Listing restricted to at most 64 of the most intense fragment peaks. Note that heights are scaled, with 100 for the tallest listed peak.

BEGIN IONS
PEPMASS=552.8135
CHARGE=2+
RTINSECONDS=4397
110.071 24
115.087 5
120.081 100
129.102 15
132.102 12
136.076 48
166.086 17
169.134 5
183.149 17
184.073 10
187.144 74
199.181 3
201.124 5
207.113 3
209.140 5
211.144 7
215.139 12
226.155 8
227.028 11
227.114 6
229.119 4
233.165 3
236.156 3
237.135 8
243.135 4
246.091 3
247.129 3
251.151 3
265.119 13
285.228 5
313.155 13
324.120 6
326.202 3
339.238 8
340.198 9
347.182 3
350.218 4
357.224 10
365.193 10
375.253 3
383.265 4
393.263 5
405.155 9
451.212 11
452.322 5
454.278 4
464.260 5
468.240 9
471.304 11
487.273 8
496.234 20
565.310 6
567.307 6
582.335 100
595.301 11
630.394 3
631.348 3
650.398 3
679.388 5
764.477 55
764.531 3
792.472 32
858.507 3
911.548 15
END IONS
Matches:
1. SRIPQPLFF 99%
Calculated monoisotopic mass: 1103.6128 Da
Mass error: -0.3 ppm
Backbone bonds with an ion: 6 of 8
Species: Homo sapiens
Precursor neutral mass: 1103.612 Da
Stretches of unproven order: S1-I3
Ions assigned:
| m/z | ion |
|---|---|
| 166.086 | y1 |
| 313.155 | y2 |
| 357.224 | b3 |
| 454.278 | b4 |
| 582.335 | b5 |
| 679.388 | b6 |
| 340.198 | b6++ |
| 792.472 | b7 |
| 227.114 | b2-NH3 |
| 565.310 | b5-NH3 |
| 764.477 | a7 |
| 120.081 | imm F |

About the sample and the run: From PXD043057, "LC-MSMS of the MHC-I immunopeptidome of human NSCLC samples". Biological source: Homo sapiens. The sample: material: lung tumor tissue; clinical group: non-small cell lung carcinoma; extract: MHC class I immunoprecipitation (W6/32), eluted peptides. Protease: none. The instrument used was orbitrap.